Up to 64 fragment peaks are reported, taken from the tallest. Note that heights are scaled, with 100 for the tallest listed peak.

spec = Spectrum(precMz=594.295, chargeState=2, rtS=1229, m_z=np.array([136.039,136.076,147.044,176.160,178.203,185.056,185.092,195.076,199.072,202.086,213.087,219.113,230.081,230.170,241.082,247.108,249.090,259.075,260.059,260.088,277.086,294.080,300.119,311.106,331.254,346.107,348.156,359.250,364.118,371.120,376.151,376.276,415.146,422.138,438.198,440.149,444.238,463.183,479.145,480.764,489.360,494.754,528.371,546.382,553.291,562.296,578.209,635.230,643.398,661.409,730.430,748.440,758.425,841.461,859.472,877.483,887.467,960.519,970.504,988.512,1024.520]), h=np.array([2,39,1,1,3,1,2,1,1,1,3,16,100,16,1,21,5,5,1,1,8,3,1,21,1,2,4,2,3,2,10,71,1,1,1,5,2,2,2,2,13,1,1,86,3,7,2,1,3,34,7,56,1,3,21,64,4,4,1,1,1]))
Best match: YM[Oxidation]ESDGIK[TMT6plex], almost certain
PTMs: oxidation on M2 and a TMT 6/10/11-plex tag on K8
Chemical formula: C48[13C]4H83N10[15N]O18S
Theoretical neutral mass: 1186.5743 Da
Intensity explained: 75%
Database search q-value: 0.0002
Species: Mus musculus
Stretches of unproven order: none
Assignments:
376.28,y1+
489.36,y2+
546.38,y3+
661.41,y4+
748.44,y5+
877.48,y6+
1024.52,y7+
311.11,b2+
440.15,b3+
359.25,y1-NH3+
528.37,y3-H2O+
643.40,y4-H2O+
730.43,y5-H2O+
859.47,y6-H2O+
960.52,y7-CH4SO+
247.11,b2-CH4SO+
376.15,b3-CH4SO+
422.14,b3-H2O+
463.18,b4-CH4SO+
578.21,b5-CH4SO+
635.23,b6-CH4SO+
562.30,parent-CH4SO++
249.09,int M[Oxidation]E-CO
259.08,int M[Oxidation]E-H2O
260.09,int SDG
277.09,int M[Oxidation]E
346.11,int M[Oxidation]ES-H2O
364.12,int M[Oxidation]ES
479.15,int M[Oxidation]ESD
136.08,imm. Y
230.17,intact tag

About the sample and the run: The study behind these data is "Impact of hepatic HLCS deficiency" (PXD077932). Species of origin: Mus musculus. The digestion used trypsin. The mass spectrometer used was Orbitrap Fusion Lumos, with HCD as the fragmentation method.